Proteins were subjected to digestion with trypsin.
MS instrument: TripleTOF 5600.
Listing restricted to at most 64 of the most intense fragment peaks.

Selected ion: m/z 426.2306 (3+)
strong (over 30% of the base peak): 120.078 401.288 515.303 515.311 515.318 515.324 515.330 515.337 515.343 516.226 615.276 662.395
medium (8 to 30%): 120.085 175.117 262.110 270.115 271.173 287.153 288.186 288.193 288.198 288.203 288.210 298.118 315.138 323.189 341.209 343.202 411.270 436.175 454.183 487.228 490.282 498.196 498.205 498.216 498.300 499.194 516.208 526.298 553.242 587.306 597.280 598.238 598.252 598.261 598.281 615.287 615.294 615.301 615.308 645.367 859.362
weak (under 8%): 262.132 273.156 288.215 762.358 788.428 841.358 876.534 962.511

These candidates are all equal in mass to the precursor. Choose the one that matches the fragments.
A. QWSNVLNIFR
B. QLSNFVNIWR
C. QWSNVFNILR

C fits best.

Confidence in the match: very strong, 99%
Fragment ions:
* 175.117 = y(1)
* 271.173 = y(2)-17
* 287.153 = a(2)
* 288.203 = y(2)
* 298.118 = b(2)-17
* 323.189 = y(5)-17(2+)
* 401.288 = y(3)
* 487.228 = internal-WSNV
* 498.205 = b(4)-18
* 498.300 = y(4)-17
* 499.194 = b(4)-17
* 515.330 = y(4)
* 516.226 = b(4)
* 597.280 = b(5)-18
* 598.261 = b(5)-17
* 615.287 = b(5)
* 645.367 = y(5)-17
* 662.395 = y(5)
* 762.358 = b(6)
* 859.362 = b(7)-17